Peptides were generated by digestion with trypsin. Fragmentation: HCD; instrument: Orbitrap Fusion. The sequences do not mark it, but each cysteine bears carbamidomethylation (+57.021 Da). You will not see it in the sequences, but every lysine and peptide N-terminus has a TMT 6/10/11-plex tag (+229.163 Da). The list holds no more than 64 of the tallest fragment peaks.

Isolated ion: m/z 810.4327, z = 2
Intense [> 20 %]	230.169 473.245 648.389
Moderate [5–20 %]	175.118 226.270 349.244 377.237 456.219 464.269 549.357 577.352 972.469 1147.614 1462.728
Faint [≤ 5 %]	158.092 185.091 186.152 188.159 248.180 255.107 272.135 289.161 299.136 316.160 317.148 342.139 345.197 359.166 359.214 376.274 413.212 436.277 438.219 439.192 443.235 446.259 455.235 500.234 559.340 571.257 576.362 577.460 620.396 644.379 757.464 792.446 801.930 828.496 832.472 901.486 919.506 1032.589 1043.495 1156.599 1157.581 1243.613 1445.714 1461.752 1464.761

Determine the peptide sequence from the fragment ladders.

Taking the precursor at m/z 810.4327 with its charge of 2+, we get a neutral mass of 1618.851 Da.

y ions in order from the C-terminus, measured from water plus a proton (19.018):
y1 175.118: +156.100 = R
y2 289.161: +114.043 = N
y4 473.245: +184.084 = a gap (could be P + S, in either order)
y? 972.469: +499.224 = an unassigned stretch
y? 1156.599: +184.130 = a gap (could be A + L/I, in either order)
y? 1243.613: +87.014 = S
Interval from the last y ion to the full peptide (MH+): 376.25 = F with the terminal +229.16

The b ions, taken from the N-terminus, build up from a proton (1.007):
b1 377.237: +376.230 = F with the terminal +229.16
b2 464.269: +87.032 = S
b3 577.352: +113.083 = L/I
b4 648.389: +71.037 = A
b6 832.472: +184.083 = a gap (could be P + S, in either order)
b7 919.506: +87.034 = S
b8 1032.589: +113.083 = L/I
b9 1147.614: +115.025 = D

Partial sequence: FSLA<gap 184.083>SLD<gap 184.084>NR. Read L as L or I.

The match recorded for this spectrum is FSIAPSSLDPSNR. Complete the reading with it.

184.083: PS, 184.085 by calculation
184.084: PS, 184.085 by calculation
Whole peptide: calculated 1618.852 Da, measured 1618.851.

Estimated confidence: 99%
Fragment assignments: 158.092 (y1-NH3); 175.118 (y1); 185.091 (int. PS); 230.169 (tag ion); 272.135 (y2-NH3); 289.161 (y2); 299.136 (int. PSN); 349.244 (a1); 359.166 (y3-NH3); 377.237 (b1); 436.277 (a2); 446.259 (b2-H2O); 455.235 (y4-H2O); 456.219 (y4-NH3); 464.269 (b2); 473.245 (y4); 500.234 (int. PSSLD); 549.357 (a3); 559.340 (b3-H2O); 577.352 (b3); 620.396 (a4); 648.389 (b4); 832.472 (b6); 919.506 (b7); 972.469 (y9); 1032.589 (b8); 1147.614 (b9); 1156.599 (y11); 1243.613 (y12)